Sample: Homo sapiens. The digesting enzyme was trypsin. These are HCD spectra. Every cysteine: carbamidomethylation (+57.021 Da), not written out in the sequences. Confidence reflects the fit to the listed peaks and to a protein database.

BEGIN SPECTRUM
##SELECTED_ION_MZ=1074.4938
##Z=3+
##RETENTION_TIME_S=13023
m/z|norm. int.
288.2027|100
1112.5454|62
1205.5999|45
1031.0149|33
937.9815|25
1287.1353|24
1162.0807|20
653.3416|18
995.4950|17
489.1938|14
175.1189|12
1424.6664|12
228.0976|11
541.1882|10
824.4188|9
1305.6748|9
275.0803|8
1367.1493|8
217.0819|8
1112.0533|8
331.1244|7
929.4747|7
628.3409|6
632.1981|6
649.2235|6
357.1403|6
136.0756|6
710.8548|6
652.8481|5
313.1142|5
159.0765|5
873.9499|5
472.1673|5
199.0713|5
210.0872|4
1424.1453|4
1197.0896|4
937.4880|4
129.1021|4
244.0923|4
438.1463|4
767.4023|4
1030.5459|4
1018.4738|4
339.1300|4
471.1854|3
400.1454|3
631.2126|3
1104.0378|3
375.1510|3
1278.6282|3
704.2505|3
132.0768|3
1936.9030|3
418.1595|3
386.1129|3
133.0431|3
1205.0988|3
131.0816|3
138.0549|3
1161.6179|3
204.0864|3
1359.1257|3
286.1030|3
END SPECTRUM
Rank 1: ASSENCYSVYADQVNIDYLMNRPQN(deam)LR [0.98]
Mods: deamidation on N25; Explained intensity: 84%; Backbone bonds with an ion: 18 of 26; Protein: A-kinase anchor protein 4 (AKAP4, Q5JQC9); Residues: 150-176; Neutral mass: 3220.460 Da; Order not shown by the fragments: A1-S2, S3-E4, Y18-R22, P23-N25
Ions assigned: 288.2027: y2, 1112.5454: y18^2+, 1205.5999: y20^2+, 1031.0149: y17^2+, 937.9815: y15^2+, 1287.1353: y21^2+, 1162.0807: y19^2+, 653.3416: y10^2+, 995.4950: y16^2+, 489.1938: b5, 175.1189: y1, 228.0976: b3-H2O, 824.4188: y13^2+, 1305.6748: y10, 275.0803: int(NC), 1367.1493: y22^2+, 217.0819: int(SE), 331.1244: int(SEN), 929.4747: y15-NH3^2+, 628.3409: y5, 632.1981: b6-NH3, 649.2235: b6, 357.1403: b4-H2O, 136.0756: Y immonium, 710.8548: y11^2+, 313.1142: int(SEN-H2O), 159.0765: b2, 873.9499: y14^2+, 472.1673: b5-NH3, 199.0713: int(SE-H2O), 1197.0896: y20-NH3^2+, 244.0923: int(EN), 438.1463: int(NCY), 767.4023: y12^2+, 471.1854: b5-H2O, 631.2126: b6-H2O, 1104.0378: y18-NH3^2+, 375.1510: b4, 418.1595: int(SSEN), 133.0431: C(cam) immonium, 131.0816: a2